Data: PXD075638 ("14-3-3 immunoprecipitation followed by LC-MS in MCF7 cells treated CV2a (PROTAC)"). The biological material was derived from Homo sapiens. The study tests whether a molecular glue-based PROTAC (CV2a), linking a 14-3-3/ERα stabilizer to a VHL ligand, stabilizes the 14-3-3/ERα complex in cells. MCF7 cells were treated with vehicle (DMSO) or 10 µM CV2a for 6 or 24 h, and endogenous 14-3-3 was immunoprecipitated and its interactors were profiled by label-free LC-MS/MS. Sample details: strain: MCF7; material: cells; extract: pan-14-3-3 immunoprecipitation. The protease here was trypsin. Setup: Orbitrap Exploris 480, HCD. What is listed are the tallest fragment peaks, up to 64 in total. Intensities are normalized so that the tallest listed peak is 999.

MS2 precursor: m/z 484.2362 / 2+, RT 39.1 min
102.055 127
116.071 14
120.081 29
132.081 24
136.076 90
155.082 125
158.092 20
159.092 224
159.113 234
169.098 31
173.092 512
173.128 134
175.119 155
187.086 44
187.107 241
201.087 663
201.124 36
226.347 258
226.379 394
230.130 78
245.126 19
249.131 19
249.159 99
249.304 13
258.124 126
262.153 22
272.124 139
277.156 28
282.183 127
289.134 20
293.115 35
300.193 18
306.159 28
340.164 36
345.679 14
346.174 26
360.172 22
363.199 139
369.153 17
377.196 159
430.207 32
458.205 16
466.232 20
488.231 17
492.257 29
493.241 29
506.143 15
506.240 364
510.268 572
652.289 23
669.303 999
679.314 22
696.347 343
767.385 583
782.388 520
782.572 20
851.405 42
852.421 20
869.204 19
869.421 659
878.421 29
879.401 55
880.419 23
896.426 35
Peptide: AEAWFTSR
Chance of being right: 0.99
Formula: C44H62N12O13
Calculated monoisotopic mass: 966.4559 Da
Explained intensity: 49%
Backbone bonds with an ion: 7 of 7
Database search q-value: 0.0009
Protein match: Keratin, type I cytoskeletal 19 (KRT19, P08727)
Residues: 267-274
Neutral mass: 966.458 Da
Peptide ends: one end was not made by the enzyme
Peak annotations:
E immonium 102.055
F immonium 120.081
y1-17 158.092
W immonium 159.092
a2 173.092
y1 175.119
b2 201.087
AW-28 internal 230.130
y2-17 245.126
AW internal 258.124
y2 262.153
b3 272.124
y5-17^2+ 340.164
y3-17 346.174
y3 363.199
a4 430.207
b4 458.205
y4-18 492.257
y4-17 493.241
AWFT internal 506.240
y4 510.268
y5 696.347
y6 767.385
y7-18 878.421
y7-17 879.401
y7 896.426